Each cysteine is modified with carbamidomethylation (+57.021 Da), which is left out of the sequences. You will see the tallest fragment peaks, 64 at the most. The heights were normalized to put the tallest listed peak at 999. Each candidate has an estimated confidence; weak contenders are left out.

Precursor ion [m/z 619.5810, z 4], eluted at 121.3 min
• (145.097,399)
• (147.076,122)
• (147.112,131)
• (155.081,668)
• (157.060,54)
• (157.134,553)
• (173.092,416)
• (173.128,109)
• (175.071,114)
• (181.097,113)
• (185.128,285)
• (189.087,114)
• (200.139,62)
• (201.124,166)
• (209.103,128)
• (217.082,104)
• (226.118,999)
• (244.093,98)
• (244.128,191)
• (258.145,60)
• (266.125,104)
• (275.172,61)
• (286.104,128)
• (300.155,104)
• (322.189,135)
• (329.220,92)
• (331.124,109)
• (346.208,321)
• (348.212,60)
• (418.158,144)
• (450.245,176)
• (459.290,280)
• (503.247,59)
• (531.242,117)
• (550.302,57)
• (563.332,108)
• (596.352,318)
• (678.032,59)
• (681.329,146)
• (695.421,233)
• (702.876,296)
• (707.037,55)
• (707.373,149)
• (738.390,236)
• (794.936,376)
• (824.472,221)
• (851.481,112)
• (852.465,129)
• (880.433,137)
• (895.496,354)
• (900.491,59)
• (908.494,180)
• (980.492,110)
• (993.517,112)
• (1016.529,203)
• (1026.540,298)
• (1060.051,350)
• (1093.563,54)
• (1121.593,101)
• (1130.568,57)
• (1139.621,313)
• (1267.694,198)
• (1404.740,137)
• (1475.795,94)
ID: ATALSSENILAHQLMAEVHLAQK
Assignment confidence: 99%
Modified residues: none | Formula: C107H179N31O34S | Calculated mass: 2474.2951 Da | Bonds covered: 20 of 22 | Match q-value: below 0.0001 | Source protein: Uncharacterized protein (Bd2490, Q6MKB5) | Residues the ladder does not order: A1-T2, S6-E7
Assigned peaks:
• (145.097,399) [a2+]
• (147.076,122) [int. SS-CO]
• (147.112,131) [y1+]
• (155.081,668) [b2-H2O+]
• (157.060,54) [int. SS-H2O]
• (157.134,553) [int. AL-CO]
• (173.092,416) [b2+]
• (173.128,109) [int. LS-CO]
• (175.071,114) [int. SS]
• (181.097,113) [unassigned]
• (185.128,285) [int. AL]
• (189.087,114) [int. SE-CO]
• (200.139,62) [unassigned]
• (201.124,166) [int. LS]
• (209.103,128) [int. AH]
• (217.082,104) [int. SE]
• (226.118,999) [b3-H2O+]
• (244.093,98) [int. EN]
• (244.128,191) [b3+]
• (258.145,60) [y2-NH3+]
• (266.125,104) [int. HQ]
• (275.172,61) [y2+]
• (286.104,128) [unassigned]
• (300.155,104) [int. AEV]
• (322.189,135) [int. LAH]
• (329.220,92) [unassigned]
• (331.124,109) [int. SEN]
• (346.208,321) [y3+]
• (348.212,60) [y6++]
• (418.158,144) [int. SSEN]
• (450.245,176) [int. LAHQ]
• (459.290,280) [y4+]
• (503.247,59) [unassigned]
• (531.242,117) [unassigned]
• (550.302,57) [unassigned]
• (563.332,108) [unassigned]
• (596.352,318) [y5+]
• (678.032,59) [y18+++]
• (681.329,146) [unassigned]
• (695.421,233) [y6+]
• (702.876,296) [y12++]
• (707.037,55) [y19+++]
• (707.373,149) [unassigned]
• (738.390,236) [y13++]
• (794.936,376) [y14++]
• (824.472,221) [y7+]
• (851.481,112) [y15++]
• (852.465,129) [unassigned]
• (880.433,137) [unassigned]
• (895.496,354) [y8+]
• (900.491,59) [unassigned]
• (908.494,180) [y16++]
• (980.492,110) [unassigned]
• (993.517,112) [unassigned]
• (1016.529,203) [y18++]
• (1026.540,298) [y9+]
• (1060.051,350) [y19++]
• (1093.563,54) [unassigned]
• (1121.593,101) [y10-H2O+]
• (1130.568,57) [unassigned]
• (1139.621,313) [y10+]
• (1267.694,198) [y11+]
• (1404.740,137) [y12+]
• (1475.795,94) [y13+]

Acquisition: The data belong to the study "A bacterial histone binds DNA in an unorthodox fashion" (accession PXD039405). Experimental condition: organism: Bdellovibrio bacteriovorus; material: cells; extract: whole cell extract; method: Q Exactive, HCD, 120 min gradient. The protein sample was treated with trypsin for digestion. The fragments were produced by HCD.